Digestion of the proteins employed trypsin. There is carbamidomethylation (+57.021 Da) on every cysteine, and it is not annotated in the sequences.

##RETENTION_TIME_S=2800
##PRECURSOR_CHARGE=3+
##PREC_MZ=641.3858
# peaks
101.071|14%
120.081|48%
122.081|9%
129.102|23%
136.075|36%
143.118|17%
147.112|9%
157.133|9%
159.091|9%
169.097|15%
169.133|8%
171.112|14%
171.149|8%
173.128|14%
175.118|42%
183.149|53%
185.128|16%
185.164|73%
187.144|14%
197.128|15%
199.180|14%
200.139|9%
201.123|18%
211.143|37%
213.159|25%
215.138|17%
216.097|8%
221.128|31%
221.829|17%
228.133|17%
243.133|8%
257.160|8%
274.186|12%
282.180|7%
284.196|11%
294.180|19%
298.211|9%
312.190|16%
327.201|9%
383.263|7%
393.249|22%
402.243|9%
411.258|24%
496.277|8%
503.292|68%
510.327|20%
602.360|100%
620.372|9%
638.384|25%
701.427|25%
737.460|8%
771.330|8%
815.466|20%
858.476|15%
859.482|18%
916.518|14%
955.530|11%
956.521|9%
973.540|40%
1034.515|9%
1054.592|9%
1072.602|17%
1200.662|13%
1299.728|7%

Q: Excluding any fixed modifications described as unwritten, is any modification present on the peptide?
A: No modifications to list.

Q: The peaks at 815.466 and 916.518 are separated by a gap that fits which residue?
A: That is a gap of 101.052, so it matches threonine (T) (residue mass 101.048).

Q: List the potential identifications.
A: LVPLTVVQVGTNVVTQVR
Confidence: 98%
Close rivals: none in contention

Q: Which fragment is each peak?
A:
* 101.07 = Q immonium
* 169.13 = int VP-CO
* 173.13 = int TV-CO
* 175.12 = y1
* 183.15 = int PL-CO
* 185.16 = a2
* 187.14 = int LT-CO
* 197.13 = int VP
* 200.14 = int VQ-CO
* 201.12 = int TV
* 211.14 = int PL
* 213.16 = b2
* 215.14 = int LT
* 216.10 = int TN
* 228.13 = int VQ
* 257.16 = y2-NH3
* 274.19 = y2
* 294.18 = int PLT-H2O
* 312.19 = int PLT
* 327.20 = int VVQ
* 402.24 = y3
* 411.26 = int VPLT
* 503.29 = y4
* 510.33 = int PLTVV
* 602.36 = y5
* 638.38 = int PLTVVQ
* 701.43 = y6
* 815.47 = y7
* 916.52 = y8
* 955.53 = y9-H2O
* 956.52 = y9-NH3
* 973.54 = y9
* 1054.59 = y10-H2O
* 1072.60 = y10
* 1200.66 = y11
* 1299.73 = y12

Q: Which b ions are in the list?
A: b2.

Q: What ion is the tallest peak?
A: The peak at m/z 602.360 is y5: the last 5 residues (VTQVR), charge 1+.